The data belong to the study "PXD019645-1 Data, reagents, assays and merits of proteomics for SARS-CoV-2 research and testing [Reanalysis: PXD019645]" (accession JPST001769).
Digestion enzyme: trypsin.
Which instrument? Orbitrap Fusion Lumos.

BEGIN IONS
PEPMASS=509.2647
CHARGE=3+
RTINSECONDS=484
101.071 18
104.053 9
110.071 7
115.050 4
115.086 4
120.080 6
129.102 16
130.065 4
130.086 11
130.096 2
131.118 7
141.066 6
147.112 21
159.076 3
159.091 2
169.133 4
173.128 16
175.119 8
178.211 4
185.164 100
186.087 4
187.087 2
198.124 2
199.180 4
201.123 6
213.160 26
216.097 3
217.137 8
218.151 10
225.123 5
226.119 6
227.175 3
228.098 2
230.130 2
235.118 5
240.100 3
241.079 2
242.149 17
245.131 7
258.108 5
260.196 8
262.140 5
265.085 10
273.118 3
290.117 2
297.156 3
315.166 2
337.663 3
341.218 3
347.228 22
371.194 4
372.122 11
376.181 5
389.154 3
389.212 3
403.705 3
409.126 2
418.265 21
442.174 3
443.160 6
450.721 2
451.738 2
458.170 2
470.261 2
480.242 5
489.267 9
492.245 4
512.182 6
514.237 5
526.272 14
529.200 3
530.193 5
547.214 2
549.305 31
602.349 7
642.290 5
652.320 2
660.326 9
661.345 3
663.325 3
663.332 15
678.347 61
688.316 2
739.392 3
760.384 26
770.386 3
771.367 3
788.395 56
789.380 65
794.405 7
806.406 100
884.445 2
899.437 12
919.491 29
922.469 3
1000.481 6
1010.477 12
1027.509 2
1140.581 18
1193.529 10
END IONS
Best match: GGASIIQC(cam)HILNDK, probability 90%
Mods: carbamidomethylation on C8
Formula: C64H108N20O21S
Intensity explained: 15%
Peak identities: y1 147.112, y9 1140.581, immonium Q 101.071, y1-18 129.102, y8-17 1010.477, y7 899.437, y1-17 130.086, y4 489.267, y5 602.349, immonium H 110.071, y3 376.181, y2 262.140, b2 115.050, b3 186.087, b4 273.118, y8 1027.509